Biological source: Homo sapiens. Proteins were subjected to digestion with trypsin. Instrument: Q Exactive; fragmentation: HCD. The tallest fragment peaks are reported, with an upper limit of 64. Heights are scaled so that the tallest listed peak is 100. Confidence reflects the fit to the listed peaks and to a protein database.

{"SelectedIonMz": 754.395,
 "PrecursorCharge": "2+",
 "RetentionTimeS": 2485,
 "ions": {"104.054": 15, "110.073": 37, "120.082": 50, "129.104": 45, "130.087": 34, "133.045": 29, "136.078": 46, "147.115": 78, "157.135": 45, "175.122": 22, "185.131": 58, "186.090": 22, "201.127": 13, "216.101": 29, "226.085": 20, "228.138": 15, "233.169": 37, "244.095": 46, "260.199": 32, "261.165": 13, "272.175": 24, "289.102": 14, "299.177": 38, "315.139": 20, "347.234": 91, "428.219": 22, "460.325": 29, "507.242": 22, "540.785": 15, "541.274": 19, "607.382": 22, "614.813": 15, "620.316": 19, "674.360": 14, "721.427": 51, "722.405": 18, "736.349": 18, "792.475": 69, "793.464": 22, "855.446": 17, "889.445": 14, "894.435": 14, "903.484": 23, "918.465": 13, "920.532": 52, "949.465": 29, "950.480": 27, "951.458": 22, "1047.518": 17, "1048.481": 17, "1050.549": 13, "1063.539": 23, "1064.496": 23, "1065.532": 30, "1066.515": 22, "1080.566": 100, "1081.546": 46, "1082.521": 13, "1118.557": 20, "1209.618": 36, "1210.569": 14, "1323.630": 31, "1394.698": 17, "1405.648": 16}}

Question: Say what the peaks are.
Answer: 120.082: imm F, 129.104: y1-18, 130.087: y1-17, 133.045: imm C(cam), 147.115: y1, 157.135: a2, 185.131: b2, 186.090: internal AN, 201.127: internal IS, 216.101: internal NE-28, 226.085: internal NE-18, 233.169: internal FI-28, 244.095: internal NE, 260.199: y2, 261.165: internal FI, 289.102: internal C[Carbamidomethyl]Q, 299.177: b3, 347.234: y3, 428.219: b4, 460.325: y4, 540.785: y9^2, 607.382: y5, 721.427: y6, 792.475: y7, 903.484: y8-17, 920.532: y8, 1048.481: b9, 1063.539: y9-17, 1080.566: y9, 1209.618: y10, 1323.630: y11, 1394.698: y12

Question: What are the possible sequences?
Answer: IANEC[Carbamidomethyl]QANFISIK (prob. 99%)

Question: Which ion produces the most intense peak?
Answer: Ion y9 is the peak at m/z 1080.566: the last 9 residues (CQANFISIK), charge 1+.

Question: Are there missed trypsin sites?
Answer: There are none.

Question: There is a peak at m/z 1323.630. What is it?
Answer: m/z 1323.630 represents y11, namely the last 11 residues (NECQANFISIK), charge 1+.

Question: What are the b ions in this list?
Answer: b2, b3, b4 and b9.